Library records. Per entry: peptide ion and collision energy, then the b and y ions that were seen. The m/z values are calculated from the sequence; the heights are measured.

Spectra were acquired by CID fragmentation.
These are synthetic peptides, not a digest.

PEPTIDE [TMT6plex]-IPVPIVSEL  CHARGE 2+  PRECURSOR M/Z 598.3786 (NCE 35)
261.145 / 61 = y2
343.254 / 245 = b1
348.177 / 286 = y3
447.245 / 224 = y4
539.375 / 1000 = b3
657.382 / 796 = y6
749.512 / 510 = b5
848.581 / 837 = b6
853.503 / 224 = y8
935.613 / 184 = b7
1064.655 / 41 = b8

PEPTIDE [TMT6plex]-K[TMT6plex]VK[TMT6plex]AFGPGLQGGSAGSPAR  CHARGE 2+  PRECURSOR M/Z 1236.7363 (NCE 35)
430.241 / 20 = y4
487.262 / 60 = y5
558.299 / 90 = y6
587.428 / 560 = b1
645.331 / 40 = y7
686.497 / 300 = b2
702.353 / 120 = y8
759.374 / 230 = y9
793.523 / 70 = b9^2
857.553 / 150 = b10^2
886.063 / 60 = b11^2
887.433 / 180 = y10
893.992 / 110 = y17^2
914.574 / 60 = b12^2
943.526 / 280 = y18^2
958.090 / 150 = b13^2
993.609 / 130 = b14^2
1000.517 / 160 = y11
1022.120 / 220 = b15^2
1043.754 / 1000 = b3
1057.538 / 90 = y12
1065.635 / 300 = b16^2
1114.792 / 840 = b4
1149.681 / 480 = b18^2
1154.591 / 620 = y13
1211.613 / 920 = y14
1261.860 / 620 = b5
1318.881 / 580 = b6
1358.681 / 640 = y15
1415.934 / 20 = b7
1429.718 / 710 = y16
1472.956 / 100 = b8
1586.040 / 260 = b9
1714.098 / 210 = b10
1771.120 / 80 = b11
1786.976 / 410 = y17
1828.141 / 60 = b12
1886.045 / 330 = y18
1915.173 / 40 = b13
1986.210 / 50 = b14

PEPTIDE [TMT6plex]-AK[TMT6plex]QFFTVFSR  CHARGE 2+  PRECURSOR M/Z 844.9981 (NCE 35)
262.151 / 30 = y2
301.207 / 60 = b1
305.171 / 10 = y5^2
378.706 / 10 = y6^2
409.219 / 110 = y3
508.288 / 80 = y4
540.834 / 250 = b5^2
591.358 / 720 = b6^2
609.336 / 150 = y5
640.892 / 900 = b7^2
658.465 / 320 = b2
694.898 / 390 = y9^2
714.426 / 1000 = b8^2
756.404 / 200 = y6
757.942 / 450 = b9^2
786.524 / 320 = b3
903.472 / 150 = y7
933.592 / 160 = b4
1031.531 / 230 = y8
1080.661 / 270 = b5
1181.708 / 200 = b6
1280.777 / 250 = b7
1388.789 / 180 = y9
1427.845 / 240 = b8
1514.877 / 430 = b9

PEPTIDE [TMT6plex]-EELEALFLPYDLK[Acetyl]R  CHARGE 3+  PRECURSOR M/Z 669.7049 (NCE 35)
345.224 / 21 = y2
417.229 / 375 = y6^2
458.309 / 146 = y3
473.771 / 125 = y7^2
547.306 / 62 = y8^2
573.336 / 52 = y4
601.339 / 21 = b3
603.848 / 31 = y9^2
639.366 / 42 = y10^2
730.382 / 21 = b4
736.399 / 52 = y5
801.419 / 125 = b5
824.951 / 10 = y13^2
833.452 / 1000 = y6
914.503 / 240 = b6
916.998 / 52 = b13^2
946.536 / 83 = y7
1061.572 / 156 = b7
1093.604 / 31 = y8
1174.656 / 104 = b8

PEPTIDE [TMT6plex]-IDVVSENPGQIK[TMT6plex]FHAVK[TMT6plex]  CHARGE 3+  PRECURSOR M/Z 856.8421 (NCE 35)
342.224 / 13 = y4^2
343.254 / 117 = b1
376.276 / 338 = y1
458.281 / 727 = b2
475.344 / 234 = y2
546.381 / 338 = y3
557.350 / 273 = b3
594.387 / 273 = y6^2
650.929 / 208 = y7^2
656.418 / 364 = b4
683.440 / 403 = y4
714.958 / 104 = y8^2
743.450 / 208 = b5
791.995 / 532 = y10^2
830.509 / 377 = y5
849.017 / 143 = y11^2
870.009 / 493 = b12^2
872.493 / 234 = b6
913.538 / 143 = y12^2
943.543 / 455 = b13^2
957.054 / 286 = y13^2
986.536 / 468 = b7
1006.588 / 545 = y14^2
1012.073 / 351 = b14^2
1047.591 / 455 = b15^2
1056.123 / 1000 = y15^2
1083.588 / 78 = b8
1097.125 / 532 = b16^2
1113.636 / 571 = y16^2
1140.610 / 39 = b9
1187.766 / 195 = y6
1268.668 / 78 = b10
1300.851 / 78 = y7
1381.752 / 91 = b11
1428.909 / 52 = y8
1485.931 / 26 = y9
1582.983 / 78 = y10
1739.010 / 26 = b12
1886.079 / 26 = b13

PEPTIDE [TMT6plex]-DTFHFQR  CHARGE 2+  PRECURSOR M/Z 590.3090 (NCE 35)
175.119 / 130 = y1
294.156 / 20 = y4^2
303.178 / 90 = y2
345.197 / 630 = b1
365.690 / 600 = b4^2
418.214 / 100 = y6^2
439.224 / 230 = b5^2
446.245 / 220 = b2
450.246 / 160 = y3
503.253 / 590 = b6^2
593.313 / 320 = b3
730.372 / 800 = b4
734.373 / 260 = y5
835.421 / 1000 = y6
877.441 / 430 = b5
1005.499 / 540 = b6

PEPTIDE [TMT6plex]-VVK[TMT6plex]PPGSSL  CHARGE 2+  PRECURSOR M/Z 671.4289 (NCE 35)
329.239 / 240 = b1
428.307 / 180 = b2
441.812 / 60 = b4^2
457.779 / 50 = y7^2
460.240 / 70 = y5
518.850 / 180 = b6^2
557.293 / 1000 = y6
562.366 / 380 = b7^2
605.882 / 310 = b8^2
785.565 / 700 = b3
882.618 / 20 = b4
914.551 / 230 = y7
1013.619 / 260 = y8

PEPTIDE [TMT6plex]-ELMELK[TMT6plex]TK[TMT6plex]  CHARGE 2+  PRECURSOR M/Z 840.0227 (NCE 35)
359.213 / 449 = b1
376.276 / 633 = y1
472.297 / 388 = b2
474.336 / 133 = y4^2
477.323 / 326 = y2
538.858 / 122 = y5^2
601.865 / 347 = b6^2
603.337 / 357 = b3
604.378 / 122 = y6^2
652.388 / 245 = b7^2
660.920 / 816 = y7^2
732.380 / 1000 = b4
834.581 / 255 = y3
845.464 / 82 = b5
947.665 / 735 = y4
1076.708 / 428 = y5
1202.722 / 510 = b6
1207.748 / 479 = y6
1303.770 / 428 = b7
1320.833 / 582 = y7

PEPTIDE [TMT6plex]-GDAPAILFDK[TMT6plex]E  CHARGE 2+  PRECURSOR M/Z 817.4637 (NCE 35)
287.192 / 40 = b1
402.219 / 780 = b2
440.753 / 20 = y5^2
473.256 / 260 = b3
497.295 / 30 = y6^2
505.318 / 1000 = y2
570.308 / 40 = b4
581.339 / 20 = y8^2
616.858 / 10 = y9^2
620.345 / 200 = y3
641.346 / 220 = b5
674.372 / 20 = y10^2
743.937 / 410 = b10^2
754.430 / 340 = b6
767.414 / 290 = y4
867.514 / 230 = b7
880.498 / 330 = y5
993.582 / 120 = y6
1014.582 / 150 = b8
1064.619 / 70 = y7
1129.609 / 970 = b9
1161.672 / 600 = y8
1232.709 / 590 = y9
1347.736 / 40 = y10

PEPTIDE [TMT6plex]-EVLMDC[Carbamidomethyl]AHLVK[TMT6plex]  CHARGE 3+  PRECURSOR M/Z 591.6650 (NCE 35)
359.213 / 40 = b1
363.247 / 240 = y4^2
376.276 / 590 = y1
398.766 / 20 = y5^2
458.281 / 40 = b2
475.344 / 1000 = y2
478.781 / 350 = y6^2
536.295 / 30 = y7^2
571.365 / 180 = b3
588.428 / 30 = y3
649.825 / 500 = b9^2
658.357 / 20 = y9^2
699.360 / 210 = b10^2
702.406 / 80 = b4
707.891 / 20 = y10^2
725.487 / 110 = y4
796.524 / 10 = y5
817.433 / 290 = b5
977.463 / 70 = b6
1048.500 / 340 = b7

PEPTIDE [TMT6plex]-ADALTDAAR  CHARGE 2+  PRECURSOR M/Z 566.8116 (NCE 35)
175.119 / 100 = y1
216.614 / 20 = y4^2
246.156 / 10 = y2
301.207 / 60 = b1
317.193 / 550 = y3
359.198 / 20 = y7^2
416.234 / 410 = b2
416.712 / 50 = y8^2
432.220 / 30 = y4
487.271 / 180 = b3
533.268 / 60 = y5
600.355 / 170 = b4
646.352 / 60 = y6
701.403 / 90 = b5
717.389 / 450 = y7
816.430 / 1000 = b6
832.416 / 100 = y8
887.467 / 140 = b7
958.504 / 160 = b8